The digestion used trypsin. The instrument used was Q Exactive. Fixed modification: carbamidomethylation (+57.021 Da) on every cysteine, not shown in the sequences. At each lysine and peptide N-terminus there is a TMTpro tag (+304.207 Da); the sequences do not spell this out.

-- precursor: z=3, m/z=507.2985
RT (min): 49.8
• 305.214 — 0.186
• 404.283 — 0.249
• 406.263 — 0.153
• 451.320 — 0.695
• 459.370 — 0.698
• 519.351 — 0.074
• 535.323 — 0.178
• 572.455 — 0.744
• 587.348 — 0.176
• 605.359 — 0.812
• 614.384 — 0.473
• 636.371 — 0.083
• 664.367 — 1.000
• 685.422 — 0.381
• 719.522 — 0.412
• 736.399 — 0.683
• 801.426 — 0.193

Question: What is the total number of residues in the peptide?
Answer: Residues: 8.

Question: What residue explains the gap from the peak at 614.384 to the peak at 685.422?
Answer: The gap comes to 71.038. The residue that fits is alanine (A), residue mass 71.037.

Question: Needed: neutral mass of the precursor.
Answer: Mass (neutral) 1518.874 Da, computed as (m/z − 1.00728) × 3.

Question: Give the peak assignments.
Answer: 451.320 -> y1, 614.384 -> y2, 685.422 -> y3, 404.283 -> b1, 605.359 -> b3, 736.399 -> b4, 587.348 -> b3-H2O, 305.214 -> intact tag

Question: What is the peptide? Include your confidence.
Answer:
- VNSMVAYK, probability 99%

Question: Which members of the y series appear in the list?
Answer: y1, y2 and y3.

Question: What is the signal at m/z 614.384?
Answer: m/z 614.384 is assigned as y2, that is, the last 2 residues (YK), charge 1+.

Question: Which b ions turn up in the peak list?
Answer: b1, b3 and b4.